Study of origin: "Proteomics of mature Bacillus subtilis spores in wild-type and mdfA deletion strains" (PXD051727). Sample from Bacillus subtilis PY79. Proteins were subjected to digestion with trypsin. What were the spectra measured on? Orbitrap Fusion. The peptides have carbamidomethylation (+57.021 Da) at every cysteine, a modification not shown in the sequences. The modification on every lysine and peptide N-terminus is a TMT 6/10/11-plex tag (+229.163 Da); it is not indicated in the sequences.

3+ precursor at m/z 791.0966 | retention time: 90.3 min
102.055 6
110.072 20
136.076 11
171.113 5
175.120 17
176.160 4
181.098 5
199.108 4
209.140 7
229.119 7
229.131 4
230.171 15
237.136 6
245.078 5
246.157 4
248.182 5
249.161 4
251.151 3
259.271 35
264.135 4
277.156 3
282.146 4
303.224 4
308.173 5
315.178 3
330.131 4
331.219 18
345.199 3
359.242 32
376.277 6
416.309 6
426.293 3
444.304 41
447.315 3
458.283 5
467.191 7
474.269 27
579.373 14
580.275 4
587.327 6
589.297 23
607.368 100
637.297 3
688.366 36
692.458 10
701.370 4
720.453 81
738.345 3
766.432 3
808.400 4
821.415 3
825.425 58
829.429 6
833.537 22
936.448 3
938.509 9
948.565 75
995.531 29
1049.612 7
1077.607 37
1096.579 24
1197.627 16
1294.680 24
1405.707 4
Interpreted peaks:
* 175.120 = y1
* 246.157 = y2
* 359.242 = y3
* 474.269 = y4
* 589.297 = y5
* 688.366 = y6
* 825.425 = y7
* 938.509 = y8
* 995.531 = y9
* 1096.579 = y10
* 1197.627 = y11
* 1294.680 = y12
* 331.219 = b1
* 444.304 = b2
* 607.368 = b3
* 720.453 = b4
* 833.537 = b5
* 948.565 = b6
* 1077.607 = b7
* 229.131 = y2-NH3
* 808.400 = y7-NH3
* 1405.707 = y13-H2O
* 426.293 = b2-H2O
* 303.224 = a1
* 416.309 = a2
* 579.373 = a3
* 692.458 = a4
* 1049.612 = a7
* 171.113 = internal GL
* 181.098 = internal PT-H2O
* 199.108 = internal PT
* 209.140 = internal HV-CO
* 229.119 = internal LD
* 237.136 = internal HV
* 245.078 = internal DE
* 249.161 = internal LY-CO
* 251.151 = internal LH
* 277.156 = internal LY
* 308.173 = internal GLH
* 330.131 = internal VDD
* 467.191 = internal HVDD
* 102.055 = imm. E
* 110.072 = imm. H
* 136.076 = imm. Y
* 230.171 = intact tag
Ranked matches:
- TLYILDEPTTGLHVDDIAR	very strong
Elemental formula: C103[13C]4H172N25[15N]O34
Calculated mass: 2370.2634 Da
Precursor error: +1.9 ppm
Explained intensity: 89%
Bonds covered: 18 of 18
Source protein: UvrABC system protein A (uvrA, O34863)
Observed mass: 2370.268 Da
Order not shown by the fragments: none